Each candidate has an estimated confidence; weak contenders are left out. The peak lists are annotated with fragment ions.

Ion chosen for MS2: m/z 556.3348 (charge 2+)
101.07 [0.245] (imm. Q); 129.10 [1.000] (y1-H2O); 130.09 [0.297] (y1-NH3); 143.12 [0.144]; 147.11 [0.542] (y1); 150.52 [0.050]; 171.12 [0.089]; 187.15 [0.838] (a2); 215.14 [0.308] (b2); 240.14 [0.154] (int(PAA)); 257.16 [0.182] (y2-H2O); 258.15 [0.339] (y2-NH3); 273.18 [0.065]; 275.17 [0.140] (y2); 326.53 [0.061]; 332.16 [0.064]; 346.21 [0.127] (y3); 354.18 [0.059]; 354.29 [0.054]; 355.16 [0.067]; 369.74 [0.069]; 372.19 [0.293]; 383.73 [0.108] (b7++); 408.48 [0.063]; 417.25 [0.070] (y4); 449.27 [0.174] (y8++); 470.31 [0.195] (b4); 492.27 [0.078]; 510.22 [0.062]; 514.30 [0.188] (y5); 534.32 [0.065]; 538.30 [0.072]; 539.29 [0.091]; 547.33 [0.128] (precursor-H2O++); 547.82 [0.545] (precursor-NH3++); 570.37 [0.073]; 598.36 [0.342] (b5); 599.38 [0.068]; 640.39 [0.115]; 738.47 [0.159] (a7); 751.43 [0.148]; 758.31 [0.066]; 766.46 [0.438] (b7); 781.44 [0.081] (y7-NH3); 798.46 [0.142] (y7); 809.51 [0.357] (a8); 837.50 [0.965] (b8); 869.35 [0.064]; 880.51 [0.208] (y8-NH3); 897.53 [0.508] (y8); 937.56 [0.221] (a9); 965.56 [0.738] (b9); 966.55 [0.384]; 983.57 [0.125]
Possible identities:
#1 TIVRQPAAQK (near certain)
PTMs: none
Calculated mass: 1110.6509 Da
Precursor error: +3.7 ppm
Species: Acididesulfobacillus acetoxydans
Observed mass: 1110.655 Da

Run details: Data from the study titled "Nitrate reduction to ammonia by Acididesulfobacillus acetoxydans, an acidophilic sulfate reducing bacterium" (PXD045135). Sampled organism(s): Acididesulfobacillus acetoxydans. The sample: strain: DSM 29876; material: cells; medium: anoxic basal medium with glycerol and yeast extract; time: mid-exponential phase; treatment: nitrate as electron acceptor (20 mM nitrate). The peptides result from digestion with trypsin. These are HCD spectra acquired on Orbitrap Exploris 480.